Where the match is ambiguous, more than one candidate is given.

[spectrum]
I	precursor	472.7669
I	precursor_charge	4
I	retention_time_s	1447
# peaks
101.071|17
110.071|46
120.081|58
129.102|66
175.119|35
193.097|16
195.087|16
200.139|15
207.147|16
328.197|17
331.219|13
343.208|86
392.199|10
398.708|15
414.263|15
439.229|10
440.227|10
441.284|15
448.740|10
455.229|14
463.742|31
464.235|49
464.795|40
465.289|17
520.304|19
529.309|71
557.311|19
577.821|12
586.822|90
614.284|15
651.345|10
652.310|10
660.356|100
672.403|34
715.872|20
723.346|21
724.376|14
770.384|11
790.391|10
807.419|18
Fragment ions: 175.119 (y1 +R), 414.263 (y7++), 529.309 (y9++ +ET), 586.822 (y10++ +D), 660.356 (y11++ +F), 200.139 (b2 +AK), 328.197 (b3 +Q), 441.284 (b4 +I), 520.304 (y9-H2O++), 577.821 (y10-H2O++), 651.345 (y11-H2O++), 715.872 (y12-NH3++), 101.071 (Imm-Q), 120.081 (Imm-F)
ID: AKQIQFDETARQALLR - 99%
Modified residues: none; Explained intensity: 44%; Backbone bonds with an ion: 8 of 15; Protein: Chaperonin GroEL (groEL, B2UKV8); Location: 2-17; Taxon: Akkermansia muciniphila

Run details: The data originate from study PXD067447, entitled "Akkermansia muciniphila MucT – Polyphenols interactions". organism=Akkermansia muciniphila ATCC BAA-835. Experimental condition: strain: MucT (ATCC BAA-835); material: cells; medium: basal medium; treatment: vehicle control; time: 21 h. Digested with trypsin. Instrument: Orbitrap Exploris 480, HCD.